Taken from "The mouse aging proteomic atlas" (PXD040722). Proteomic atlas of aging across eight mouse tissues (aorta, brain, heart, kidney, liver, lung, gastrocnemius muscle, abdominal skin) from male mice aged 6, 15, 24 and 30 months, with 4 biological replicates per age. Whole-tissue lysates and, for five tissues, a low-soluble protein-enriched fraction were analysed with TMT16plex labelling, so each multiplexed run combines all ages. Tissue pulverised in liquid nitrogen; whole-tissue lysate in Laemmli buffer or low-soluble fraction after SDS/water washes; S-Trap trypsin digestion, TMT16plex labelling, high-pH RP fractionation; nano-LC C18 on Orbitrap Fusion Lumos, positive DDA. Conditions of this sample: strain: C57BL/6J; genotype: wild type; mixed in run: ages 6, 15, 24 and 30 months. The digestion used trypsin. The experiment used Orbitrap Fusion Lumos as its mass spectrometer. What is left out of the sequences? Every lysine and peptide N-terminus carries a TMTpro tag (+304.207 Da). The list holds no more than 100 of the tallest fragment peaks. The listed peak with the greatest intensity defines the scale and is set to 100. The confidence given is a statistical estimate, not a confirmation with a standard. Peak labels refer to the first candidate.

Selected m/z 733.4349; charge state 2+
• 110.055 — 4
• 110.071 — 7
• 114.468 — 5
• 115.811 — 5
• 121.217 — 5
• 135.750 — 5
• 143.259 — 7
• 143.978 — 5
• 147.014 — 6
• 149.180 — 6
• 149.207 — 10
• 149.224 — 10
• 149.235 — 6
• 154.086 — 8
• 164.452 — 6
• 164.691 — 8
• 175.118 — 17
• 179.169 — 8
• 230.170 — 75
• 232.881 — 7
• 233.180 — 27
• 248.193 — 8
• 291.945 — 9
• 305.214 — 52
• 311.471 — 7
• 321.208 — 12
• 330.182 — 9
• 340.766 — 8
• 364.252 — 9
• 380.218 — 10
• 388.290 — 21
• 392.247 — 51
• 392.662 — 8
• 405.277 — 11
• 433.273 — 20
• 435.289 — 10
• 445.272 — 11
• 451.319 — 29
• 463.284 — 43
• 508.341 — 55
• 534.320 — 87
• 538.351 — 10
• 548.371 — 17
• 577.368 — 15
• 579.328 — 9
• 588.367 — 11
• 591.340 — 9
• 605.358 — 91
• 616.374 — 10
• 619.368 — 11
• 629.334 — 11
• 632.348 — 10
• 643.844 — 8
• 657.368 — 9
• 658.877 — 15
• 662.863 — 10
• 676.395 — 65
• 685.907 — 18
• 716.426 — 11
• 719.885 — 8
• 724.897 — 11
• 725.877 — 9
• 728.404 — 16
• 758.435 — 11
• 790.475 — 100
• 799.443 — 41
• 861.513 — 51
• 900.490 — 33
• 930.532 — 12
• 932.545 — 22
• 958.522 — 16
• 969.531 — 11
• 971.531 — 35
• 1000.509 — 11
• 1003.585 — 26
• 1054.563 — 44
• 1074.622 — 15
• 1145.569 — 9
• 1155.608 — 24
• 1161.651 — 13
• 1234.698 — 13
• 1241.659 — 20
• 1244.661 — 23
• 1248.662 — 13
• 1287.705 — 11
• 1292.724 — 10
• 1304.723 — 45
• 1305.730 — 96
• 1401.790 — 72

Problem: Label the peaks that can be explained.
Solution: intact tag 305.214 | a1 364.252 | b1 392.247 | a2 435.289 | b2-H2O 445.272 | y1 451.319 | b2 463.284 | y2 508.341 | b3 534.320 | b4 605.358 | y3-NH3 619.368 | b5 676.395 | y4-NH3 716.426 | y5 790.475 | y6 861.513 | a8 930.532 | y7 932.545 | b8 958.522 | y8 1003.585 | y9 1074.622

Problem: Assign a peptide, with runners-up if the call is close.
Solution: SAAAAGPQGK
ID confidence: confident, 99%
Could also be: n/a

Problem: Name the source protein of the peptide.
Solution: Msx2-interacting protein (Spen, Q62504), residues 2007 to 2016.

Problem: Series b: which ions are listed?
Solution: b1, b2, b3, b4, b5 and b8.